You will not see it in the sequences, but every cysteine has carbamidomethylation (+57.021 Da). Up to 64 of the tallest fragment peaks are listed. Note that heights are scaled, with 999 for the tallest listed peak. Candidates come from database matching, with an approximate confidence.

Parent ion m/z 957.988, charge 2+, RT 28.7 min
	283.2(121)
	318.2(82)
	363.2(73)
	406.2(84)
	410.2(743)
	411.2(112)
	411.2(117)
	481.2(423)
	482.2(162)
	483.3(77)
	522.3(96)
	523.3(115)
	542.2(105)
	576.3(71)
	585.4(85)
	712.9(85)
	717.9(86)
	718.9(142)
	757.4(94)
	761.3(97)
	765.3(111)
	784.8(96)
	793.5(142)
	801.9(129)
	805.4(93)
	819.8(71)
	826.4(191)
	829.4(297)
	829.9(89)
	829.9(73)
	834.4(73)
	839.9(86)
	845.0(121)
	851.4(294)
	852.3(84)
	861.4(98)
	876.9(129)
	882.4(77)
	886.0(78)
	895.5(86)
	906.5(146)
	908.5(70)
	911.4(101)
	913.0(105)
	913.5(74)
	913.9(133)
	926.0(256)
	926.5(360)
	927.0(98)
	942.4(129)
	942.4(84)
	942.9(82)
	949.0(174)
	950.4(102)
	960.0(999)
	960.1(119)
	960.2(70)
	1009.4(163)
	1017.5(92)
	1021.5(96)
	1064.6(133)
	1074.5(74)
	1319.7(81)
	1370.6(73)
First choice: [-17.0265]-QGGAKRVIISAPSADAPM[+15.9949]F
Match confidence: fairly confident, 90%
Modified residues: cyclisation to pyroglutamate on the N-terminus and oxidation on M18
Calculated monoisotopic mass: 1913.9669 Da
Share of listed intensity explained: 31%
Bonds covered: 6 of 18
Protein's organism: Homo sapiens
Precursor neutral mass: 1913.961 Da
Residues whose order the peaks leave open: Q1-I8, S10-A11, P12-A14, P17-F19
Assigned peaks:
y3+ 410.2
y4+ 481.2
y8+ 851.4
y10+ 1009.4
b8+ 793.5
b9+ 906.5
b11+ 1064.6
b14+ 1319.7
b15++ 717.9
y8-NH3+ 834.4
parent-H2O++ 949.0
y3+ 13C 411.2
y4+ 13C 482.2
y8+ 13C 852.3

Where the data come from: The sample derives from Homo sapiens. Sample conditions: material: neural retina; clinical group: healthy (no visual impairment). Cleavage enzyme: chymotrypsin. MS used: timsTOF Pro 2. Low-resolution MS/MS; allow 0.5 m/z on fragment masses.